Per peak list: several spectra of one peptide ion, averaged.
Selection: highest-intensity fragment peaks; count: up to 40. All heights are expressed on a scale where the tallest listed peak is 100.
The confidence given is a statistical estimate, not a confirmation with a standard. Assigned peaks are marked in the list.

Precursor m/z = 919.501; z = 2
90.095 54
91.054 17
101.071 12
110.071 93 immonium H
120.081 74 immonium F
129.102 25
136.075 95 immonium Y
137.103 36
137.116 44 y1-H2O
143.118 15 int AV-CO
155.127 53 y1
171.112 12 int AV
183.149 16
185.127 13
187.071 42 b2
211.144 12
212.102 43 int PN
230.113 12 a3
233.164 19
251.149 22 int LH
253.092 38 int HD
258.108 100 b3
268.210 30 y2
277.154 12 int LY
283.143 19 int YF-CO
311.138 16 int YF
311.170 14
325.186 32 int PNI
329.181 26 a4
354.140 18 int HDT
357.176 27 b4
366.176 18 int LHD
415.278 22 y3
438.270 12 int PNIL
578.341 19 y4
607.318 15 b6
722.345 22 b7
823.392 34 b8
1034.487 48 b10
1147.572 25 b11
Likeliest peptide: ADAVLHDTPNILYFIK[Label:13C(6)15N(2)]
Reliability: 99%
Modifications: a heavy SILAC label on K16; Elemental formula: C80[13C]6H132N18[15N]2O24; Share of listed intensity explained: 83%; Bond coverage: 12 of 15; Order not shown by the fragments: A1-D2, L5-H6, P9-N10

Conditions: The sample was obtained from Escherichia coli. MS/MS fragmentation: HCD.